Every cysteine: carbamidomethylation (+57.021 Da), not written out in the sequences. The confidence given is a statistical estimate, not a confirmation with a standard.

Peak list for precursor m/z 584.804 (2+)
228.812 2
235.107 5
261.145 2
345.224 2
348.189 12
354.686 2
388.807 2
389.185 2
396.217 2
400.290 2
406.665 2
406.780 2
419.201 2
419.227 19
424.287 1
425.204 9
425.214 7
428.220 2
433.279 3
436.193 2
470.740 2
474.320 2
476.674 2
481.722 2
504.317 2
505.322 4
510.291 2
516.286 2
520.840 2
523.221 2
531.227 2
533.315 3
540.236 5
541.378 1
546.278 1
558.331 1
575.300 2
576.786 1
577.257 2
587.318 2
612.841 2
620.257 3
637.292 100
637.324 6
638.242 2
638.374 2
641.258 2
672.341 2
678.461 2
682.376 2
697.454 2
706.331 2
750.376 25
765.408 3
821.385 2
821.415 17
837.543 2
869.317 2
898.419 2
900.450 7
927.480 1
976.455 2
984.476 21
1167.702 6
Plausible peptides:
1. AIYALPDSYR [confident]
Mods: none
Formula: C54H81N13O16
Matched intensity: 63%
Backbone bonds with an ion: 6 of 9
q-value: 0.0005
Taxon: Caulobacter vibrioides
Annotated peaks:
228.812 2 unassigned
235.107 5 int. YA
261.145 2 unassigned
345.224 2 unassigned
348.189 12 b3
354.686 2 unassigned
388.807 2 unassigned
389.185 2 unassigned
396.217 2 unassigned
400.290 2 unassigned
406.665 2 unassigned
406.780 2 unassigned
419.201 2 unassigned
419.227 19 b4
424.287 1 unassigned
425.204 9 unassigned
425.214 7 y3
428.220 2 unassigned
433.279 3 unassigned
436.193 2 unassigned
470.740 2 unassigned
474.320 2 unassigned
476.674 2 unassigned
481.722 2 unassigned
504.317 2 unassigned
505.322 4 unassigned
510.291 2 unassigned
516.286 2 unassigned
520.840 2 unassigned
523.221 2 unassigned
531.227 2 unassigned
533.315 3 unassigned
540.236 5 y4
541.378 1 unassigned
546.278 1 unassigned
558.331 1 unassigned
575.300 2 unassigned
576.786 1 unassigned
577.257 2 unassigned
587.318 2 unassigned
612.841 2 unassigned
620.257 3 unassigned
637.292 100 y5
637.324 6 unassigned
638.242 2 unassigned
638.374 2 unassigned
641.258 2 unassigned
672.341 2 unassigned
678.461 2 unassigned
682.376 2 unassigned
697.454 2 unassigned
706.331 2 unassigned
750.376 25 y6
765.408 3 unassigned
821.385 2 unassigned
821.415 17 y7
837.543 2 unassigned
869.317 2 unassigned
898.419 2 unassigned
900.450 7 unassigned
927.480 1 unassigned
976.455 2 unassigned
984.476 21 y8
1167.702 6 unassigned

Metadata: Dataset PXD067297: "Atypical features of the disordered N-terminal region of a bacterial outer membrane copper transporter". Sample organism: Caulobacter vibrioides NA1000. Recorded for this sample: strain: NA1000; medium: PYE. Digested with trypsin. Mass spectrometer used: timsTOF Pro.